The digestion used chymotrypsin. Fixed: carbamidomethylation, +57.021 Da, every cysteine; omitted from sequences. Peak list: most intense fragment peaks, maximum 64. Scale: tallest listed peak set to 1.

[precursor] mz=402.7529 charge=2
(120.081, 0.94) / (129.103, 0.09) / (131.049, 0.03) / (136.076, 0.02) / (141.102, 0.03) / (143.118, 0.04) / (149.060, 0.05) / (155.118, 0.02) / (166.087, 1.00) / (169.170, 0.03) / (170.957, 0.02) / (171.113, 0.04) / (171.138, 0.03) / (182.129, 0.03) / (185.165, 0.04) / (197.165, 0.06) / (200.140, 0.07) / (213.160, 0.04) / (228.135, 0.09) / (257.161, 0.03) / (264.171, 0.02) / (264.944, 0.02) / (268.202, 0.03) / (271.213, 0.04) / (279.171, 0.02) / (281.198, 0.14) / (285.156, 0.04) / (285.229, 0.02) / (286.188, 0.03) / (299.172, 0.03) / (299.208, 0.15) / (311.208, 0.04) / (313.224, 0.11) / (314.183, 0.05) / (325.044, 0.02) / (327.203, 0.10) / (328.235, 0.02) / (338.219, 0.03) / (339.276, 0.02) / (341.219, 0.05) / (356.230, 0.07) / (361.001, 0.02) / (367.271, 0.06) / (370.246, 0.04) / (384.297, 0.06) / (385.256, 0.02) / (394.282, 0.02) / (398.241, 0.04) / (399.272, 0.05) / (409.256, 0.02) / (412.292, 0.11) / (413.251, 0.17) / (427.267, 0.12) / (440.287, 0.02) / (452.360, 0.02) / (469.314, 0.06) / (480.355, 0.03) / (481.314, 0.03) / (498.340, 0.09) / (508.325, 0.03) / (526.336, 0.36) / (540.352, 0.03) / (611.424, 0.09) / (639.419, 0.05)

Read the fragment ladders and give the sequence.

Precursor m/z 402.7529 at 2+ works out to 803.491 Da neutral mass.

b ladder, read from the N-terminal end, beginning with a proton (1.007):
b2 200.140: +199.133 = a gap that fits A + K (order open)
b3 299.208: +99.068 = V
b4 412.292: +113.084 = L/I
b5 469.314: +57.022 = G
b6 526.336: +57.022 = G
b7 639.419: +113.083 = L/I
Step from the final b ion to the whole peptide (MH+ - H2O): 147.07 = F

These singly charged ions give only part of the sequence: <gap 199.133>VLGGLF. Each L may be isoleucine.

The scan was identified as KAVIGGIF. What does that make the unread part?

Gap 199.133 -> KA (199.132)
Calculated mass 803.491 Da; observed 803.491 Da.

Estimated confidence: confident, 99%
Peak labels:
* 120.081 = F immonium
* 143.118 = internal-AV-CO
* 166.087 = y1
* 171.113 = internal-AV
* 182.129 = b2-H2O
* 185.165 = internal-VI-CO
* 200.140 = b2
* 213.160 = internal-VI
* 228.135 = internal-IGG
* 271.213 = a3
* 279.171 = y2
* 281.198 = b3-H2O
* 299.208 = b3
* 311.208 = b7-H2O++
* 327.203 = internal-VIGG
* 341.219 = internal-AVIG
* 384.297 = a4
* 394.282 = b4-H2O
* 412.292 = b4
* 469.314 = b5
* 498.340 = a6
* 508.325 = b6-H2O
* 526.336 = b6
* 611.424 = a7
* 639.419 = b7